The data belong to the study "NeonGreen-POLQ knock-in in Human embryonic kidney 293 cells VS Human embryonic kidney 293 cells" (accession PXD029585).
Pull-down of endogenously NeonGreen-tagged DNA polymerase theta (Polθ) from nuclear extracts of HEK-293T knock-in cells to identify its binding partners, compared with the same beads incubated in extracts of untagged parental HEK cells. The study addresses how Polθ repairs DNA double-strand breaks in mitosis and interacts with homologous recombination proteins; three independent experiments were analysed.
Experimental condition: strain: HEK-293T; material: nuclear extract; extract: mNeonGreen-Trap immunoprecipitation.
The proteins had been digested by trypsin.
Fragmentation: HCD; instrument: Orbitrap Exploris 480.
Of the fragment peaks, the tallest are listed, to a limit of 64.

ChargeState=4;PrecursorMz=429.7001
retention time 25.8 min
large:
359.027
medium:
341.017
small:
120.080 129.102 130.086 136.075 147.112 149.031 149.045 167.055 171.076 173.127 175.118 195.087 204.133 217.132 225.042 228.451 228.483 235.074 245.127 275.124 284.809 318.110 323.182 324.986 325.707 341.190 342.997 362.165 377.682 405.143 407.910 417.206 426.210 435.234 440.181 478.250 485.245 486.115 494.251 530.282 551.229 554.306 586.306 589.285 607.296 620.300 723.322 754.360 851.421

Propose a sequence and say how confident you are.
M(+15.99)STSQNSIPFEHHGK
ID confidence: 99%

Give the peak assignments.
Imm-F: 120.080
y_1-H2O: 129.102
y_1-NH3: 130.086
y_1: 147.112
b_2-CH4SO: 171.076
y_2: 204.133
b_2: 235.074
b_3-H2O: 318.110
y_3-H2O: 323.182
y_3: 341.190
y_6++: 377.682
b_4-H2O: 405.143
y_7-H2O++: 417.206
y_7++: 426.210
y_4: 478.250
y_5-H2O: 589.285
y_5: 607.296
y_6: 754.360
y_7: 851.421

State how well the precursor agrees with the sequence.
The calculated value is m/z 429.7006, and the resulting error is -1.2 ppm.

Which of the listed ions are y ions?
y1, y2, y3, y4, y5, y6 and y7.

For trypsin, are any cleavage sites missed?
It has none.